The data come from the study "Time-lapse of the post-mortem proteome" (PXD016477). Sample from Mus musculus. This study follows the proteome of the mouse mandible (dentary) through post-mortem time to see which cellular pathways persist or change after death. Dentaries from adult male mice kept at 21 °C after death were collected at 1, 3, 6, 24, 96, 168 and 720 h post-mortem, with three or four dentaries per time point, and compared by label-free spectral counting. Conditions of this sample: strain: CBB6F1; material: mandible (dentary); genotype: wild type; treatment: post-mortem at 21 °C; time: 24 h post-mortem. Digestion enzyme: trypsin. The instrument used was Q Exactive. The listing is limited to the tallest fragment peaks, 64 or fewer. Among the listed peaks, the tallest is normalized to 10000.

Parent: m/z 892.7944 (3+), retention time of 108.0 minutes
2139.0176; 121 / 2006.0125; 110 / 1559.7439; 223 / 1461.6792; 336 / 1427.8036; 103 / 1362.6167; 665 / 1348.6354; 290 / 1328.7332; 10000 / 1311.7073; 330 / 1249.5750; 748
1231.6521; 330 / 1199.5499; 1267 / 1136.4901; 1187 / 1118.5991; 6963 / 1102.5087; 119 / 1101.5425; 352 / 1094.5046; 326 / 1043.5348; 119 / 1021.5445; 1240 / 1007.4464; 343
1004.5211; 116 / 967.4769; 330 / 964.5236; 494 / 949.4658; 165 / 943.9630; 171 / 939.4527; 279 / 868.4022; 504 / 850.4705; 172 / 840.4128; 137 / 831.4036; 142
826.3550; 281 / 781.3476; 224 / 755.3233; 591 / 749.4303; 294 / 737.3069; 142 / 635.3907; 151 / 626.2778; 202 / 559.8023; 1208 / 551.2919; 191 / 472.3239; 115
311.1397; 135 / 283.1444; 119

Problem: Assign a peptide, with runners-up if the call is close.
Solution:
- FYAPTSGGPEELVPIPGNTNYAILR (confident, 99%)

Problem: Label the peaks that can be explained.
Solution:
1328.7332,y(12)
1118.5991,y(10)
1021.5445,y(9)
559.8023,y(10)(2+)
1136.4901,b(11)
1249.5750,b(12)
964.5236,y(8)
1007.4464,b(10)
1311.7073,y(12)-NH3
749.4303,y(6)
1348.6354,b(13)
781.3476,b(8)
551.2919,y(10)-NH3(2+)
635.3907,y(5)
311.1397,b(2)
283.1444,a(2)
1004.5211,y(9)-NH3
472.3239,y(4)
1427.8036,y(13)